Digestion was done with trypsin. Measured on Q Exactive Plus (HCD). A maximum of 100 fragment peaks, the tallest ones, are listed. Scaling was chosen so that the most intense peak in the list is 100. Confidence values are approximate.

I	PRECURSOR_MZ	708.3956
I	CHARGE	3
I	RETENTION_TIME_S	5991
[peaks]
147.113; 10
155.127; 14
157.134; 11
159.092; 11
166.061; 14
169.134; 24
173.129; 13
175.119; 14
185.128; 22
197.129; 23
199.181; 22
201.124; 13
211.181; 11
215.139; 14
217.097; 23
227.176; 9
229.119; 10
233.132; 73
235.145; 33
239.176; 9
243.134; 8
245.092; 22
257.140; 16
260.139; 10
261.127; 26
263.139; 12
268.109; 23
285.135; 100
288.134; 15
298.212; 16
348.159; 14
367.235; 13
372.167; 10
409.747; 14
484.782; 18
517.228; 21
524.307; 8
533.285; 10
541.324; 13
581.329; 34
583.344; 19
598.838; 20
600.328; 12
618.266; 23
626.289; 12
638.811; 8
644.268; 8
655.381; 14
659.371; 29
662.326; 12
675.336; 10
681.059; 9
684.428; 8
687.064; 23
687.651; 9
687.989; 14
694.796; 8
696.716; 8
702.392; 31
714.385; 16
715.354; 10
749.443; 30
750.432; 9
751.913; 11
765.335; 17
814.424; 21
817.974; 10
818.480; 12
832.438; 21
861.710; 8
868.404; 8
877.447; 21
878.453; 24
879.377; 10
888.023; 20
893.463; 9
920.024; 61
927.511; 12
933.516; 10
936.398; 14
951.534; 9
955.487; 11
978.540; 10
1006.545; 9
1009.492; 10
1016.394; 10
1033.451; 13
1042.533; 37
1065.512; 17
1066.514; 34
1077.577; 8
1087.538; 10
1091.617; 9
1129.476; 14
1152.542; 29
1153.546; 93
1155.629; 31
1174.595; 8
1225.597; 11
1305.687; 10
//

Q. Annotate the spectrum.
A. 155.127 y1, 257.140 a2, 285.135 b2, 372.167 b3, 484.782 b8++, 541.324 b9++, 598.838 b10++, 600.328 y5, 655.381 b11++, 659.371 y17+++, 687.064 precursor-CH4SO+++, 702.392 precursor-H2O+++, 715.354 y6, 751.913 y13++, 814.424 y7, 888.023 y16-CH4SO++, 920.024 y16++, 927.511 y8, 951.534 b8-NH3, 978.540 y9-CH4SO, 1042.533 y9, 1091.617 y10-CH4SO, 1155.629 y10

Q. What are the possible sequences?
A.
1. FHSLK[+8.0142]PHLLDIVDNM[+15.9949]LAK[+8.0142] [0.99]